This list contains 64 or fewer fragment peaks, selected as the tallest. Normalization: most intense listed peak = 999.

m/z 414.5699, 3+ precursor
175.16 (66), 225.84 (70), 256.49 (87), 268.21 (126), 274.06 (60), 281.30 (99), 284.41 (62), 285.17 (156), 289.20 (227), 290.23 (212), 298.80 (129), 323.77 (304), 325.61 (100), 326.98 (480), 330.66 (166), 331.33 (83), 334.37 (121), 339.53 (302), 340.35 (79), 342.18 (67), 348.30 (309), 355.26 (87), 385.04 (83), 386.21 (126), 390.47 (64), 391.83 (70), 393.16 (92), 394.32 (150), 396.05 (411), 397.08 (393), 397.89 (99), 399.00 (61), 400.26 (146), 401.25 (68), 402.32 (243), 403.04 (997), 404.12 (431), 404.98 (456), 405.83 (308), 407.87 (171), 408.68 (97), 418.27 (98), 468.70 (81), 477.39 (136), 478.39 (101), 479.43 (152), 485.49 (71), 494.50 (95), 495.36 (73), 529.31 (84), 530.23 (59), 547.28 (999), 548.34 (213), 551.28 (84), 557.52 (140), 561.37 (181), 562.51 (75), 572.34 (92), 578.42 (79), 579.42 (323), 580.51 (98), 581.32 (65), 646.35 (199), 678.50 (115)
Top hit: KRPLTVEENR (confidence 99%)
Elemental formula: C52H92N18O17
Calculated mass: 1240.6888 Da
Intensity explained: 30%
Order taken from the database: P3-T5
Peak assignments: y1 at 175.16, b2-NH3 at 268.21, b2 at 285.17, y2 at 289.20, b5²⁺ at 298.80, y5²⁺ at 323.77, b6²⁺ at 348.30, y3-H2O at 400.26, y3 at 418.27, b8²⁺ or b4-H2O at 477.39, y8²⁺ at 479.43, y4 at 547.28, y4 M+1 at 548.34, y9²⁺ at 557.52, b5-H2O at 578.42, y5 at 646.35

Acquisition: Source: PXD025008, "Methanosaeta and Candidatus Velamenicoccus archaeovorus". Differential ultracentrifugation (10 000 S and 100 S), protein extraction, SDS-PAGE with 10 slices per lane, in-gel trypsin digestion, C18 ZipTip cleanup, Easy-nLC II nano-HPLC with LTQ Orbitrap Velos MS/MS. Protein digestion was performed with trypsin. The peptide ions were fragmented by CID; the mass spectrometer was LTQ Orbitrap Velos. The fragment scans are low resolution (about ±0.5 m/z).